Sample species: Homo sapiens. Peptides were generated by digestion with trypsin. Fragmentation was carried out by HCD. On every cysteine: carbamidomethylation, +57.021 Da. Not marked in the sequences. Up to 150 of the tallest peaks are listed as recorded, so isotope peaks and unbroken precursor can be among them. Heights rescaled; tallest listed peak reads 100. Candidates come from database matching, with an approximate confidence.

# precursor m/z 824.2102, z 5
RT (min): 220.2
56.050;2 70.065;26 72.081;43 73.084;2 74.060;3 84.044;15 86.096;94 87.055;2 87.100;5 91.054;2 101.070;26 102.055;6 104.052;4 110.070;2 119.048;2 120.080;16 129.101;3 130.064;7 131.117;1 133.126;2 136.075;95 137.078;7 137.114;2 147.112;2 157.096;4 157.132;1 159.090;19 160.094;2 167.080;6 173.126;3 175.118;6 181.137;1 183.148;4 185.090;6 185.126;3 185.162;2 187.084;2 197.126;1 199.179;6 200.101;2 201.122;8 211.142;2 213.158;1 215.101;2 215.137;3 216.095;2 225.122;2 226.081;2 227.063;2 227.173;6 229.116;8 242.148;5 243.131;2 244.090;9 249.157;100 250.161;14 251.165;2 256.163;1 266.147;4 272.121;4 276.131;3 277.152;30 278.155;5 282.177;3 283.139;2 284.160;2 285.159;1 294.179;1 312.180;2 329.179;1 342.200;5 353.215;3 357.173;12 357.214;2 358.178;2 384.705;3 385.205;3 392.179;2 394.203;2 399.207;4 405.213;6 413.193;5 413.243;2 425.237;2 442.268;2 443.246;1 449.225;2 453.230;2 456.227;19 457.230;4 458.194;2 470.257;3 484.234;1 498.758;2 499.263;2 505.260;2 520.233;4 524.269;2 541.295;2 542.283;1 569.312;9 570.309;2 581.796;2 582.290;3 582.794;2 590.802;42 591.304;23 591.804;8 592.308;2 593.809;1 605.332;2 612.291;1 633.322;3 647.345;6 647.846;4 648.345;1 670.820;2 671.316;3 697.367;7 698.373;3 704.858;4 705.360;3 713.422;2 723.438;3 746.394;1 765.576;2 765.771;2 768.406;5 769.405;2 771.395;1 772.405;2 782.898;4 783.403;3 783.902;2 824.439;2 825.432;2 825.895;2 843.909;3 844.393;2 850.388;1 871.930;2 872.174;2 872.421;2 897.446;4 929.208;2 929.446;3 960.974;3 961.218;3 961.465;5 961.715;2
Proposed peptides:
1. YLQDLLAWVEENQHRVDGAEWGVDLPSVEAQLGSHR (confidence 0.90)
Molecular formula: C182H274N52O58
Mass error: +1.4 ppm
Cleavages seen: 19 of 35
Taxon: Homo sapiens
Neutral mass: 4116.015 Da
Fragment assignments:
- 175.12: y1
- 312.18: y2
- 399.21: y3
- 456.23: y4
- 569.31: y5
- 285.16: y5^2+
- 697.37: y6
- 768.41: y7
- 384.71: y7^2+
- 897.45: y8
- 449.23: y8^2+
- 498.76: y9^2+
- 542.28: y10^2+
- 590.80: y11^2+
- 394.20: y11^3+
- 647.35: y12^2+
- 704.86: y13^2+
- 782.90: y15^2+
- 277.15: b2
- 405.21: b3
- 520.23: b4
- 633.32: b5
- 746.39: b6
- 581.80: y11-H2O^2+
- 582.29: y11-NH3^2+
- 249.16: a2
- 129.10: int GV-CO
- 157.10: int GV
- 157.13: int LA-CO
- 167.08: int PS-H2O
- 183.15: int LP-CO
- 185.09: int PS
- 185.13: int LA
- 199.18: int LL-CO
- 200.10: int AQ
- 201.12: int DL-CO
- 211.14: int LP
- 215.10: int VD
- 216.10: int QD-CO
- 227.17: int LL
- 229.12: int DL
- 242.15: int LQ
- 244.09: int QD
- 266.15: int PSV-H2O
- 272.12: int VDG
- 284.16: int PSV
- 342.20: int DLL
- 357.17: int LQD
- 385.21: int GVDL
- 425.24: int VDLP
- 470.26: int LQDL
- 484.23: int PSVEA
- 612.29: int PSVEAQ
- 70.07: immonium P
- 72.08: immonium V
- 84.04: immonium E-H2O
- 86.10: immonium L/I
- 87.06: immonium N
- 101.07: immonium Q
- 102.06: immonium E
- 110.07: immonium H
- 136.08: immonium Y
- 159.09: immonium W
- 73.08: immonium V iso1
- 87.10: immonium L/I iso1
- 137.08: immonium Y iso1
- 160.09: immonium W iso1
- 250.16: a2 iso1
- 251.17: a2 iso2
- 278.16: b2 iso1
- 358.18: int LQD iso1
- 457.23: y4 iso1
- 499.26: y9^2+ iso1
- 582.79: y11-NH3^2+ iso1
- 591.30: y11^2+ iso1
- 591.80: y11^2+ iso2
- 592.31: y11^2+ iso3
- 647.85: y12^2+ iso1
- 648.35: y12^2+ iso2
- 698.37: y6 iso1
- 705.36: y13^2+ iso1
- 769.41: y7 iso1
- 783.40: y15^2+ iso1
- 783.90: y15^2+ iso2